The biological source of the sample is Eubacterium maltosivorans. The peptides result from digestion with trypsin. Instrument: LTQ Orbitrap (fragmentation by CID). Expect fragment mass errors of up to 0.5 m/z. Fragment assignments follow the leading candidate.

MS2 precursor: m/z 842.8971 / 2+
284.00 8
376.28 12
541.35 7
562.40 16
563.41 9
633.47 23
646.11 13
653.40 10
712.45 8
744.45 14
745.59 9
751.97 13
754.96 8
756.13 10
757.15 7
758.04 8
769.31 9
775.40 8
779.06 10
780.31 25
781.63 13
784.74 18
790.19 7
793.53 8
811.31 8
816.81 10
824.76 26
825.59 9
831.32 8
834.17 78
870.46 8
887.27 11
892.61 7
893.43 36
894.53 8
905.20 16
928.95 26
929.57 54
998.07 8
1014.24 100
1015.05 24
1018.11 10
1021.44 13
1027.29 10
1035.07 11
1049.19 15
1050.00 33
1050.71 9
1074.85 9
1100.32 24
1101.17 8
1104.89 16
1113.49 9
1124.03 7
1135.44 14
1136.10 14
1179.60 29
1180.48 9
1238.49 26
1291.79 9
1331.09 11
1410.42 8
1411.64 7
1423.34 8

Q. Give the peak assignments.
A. y3 (376.28), b6-H2O (646.11), y13(2+) (712.45), y14(2+) (769.31), y7 (780.31), precursor-H2O(2+) (834.17), b8-H2O (887.27), y8 (893.43), y8 13C (894.53), y9 (1021.44), y11 (1179.60), y11 13C (1180.48), b11 (1238.49)

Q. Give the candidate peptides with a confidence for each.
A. FNDEGTQLFADATQK
Reliability: confident, 99%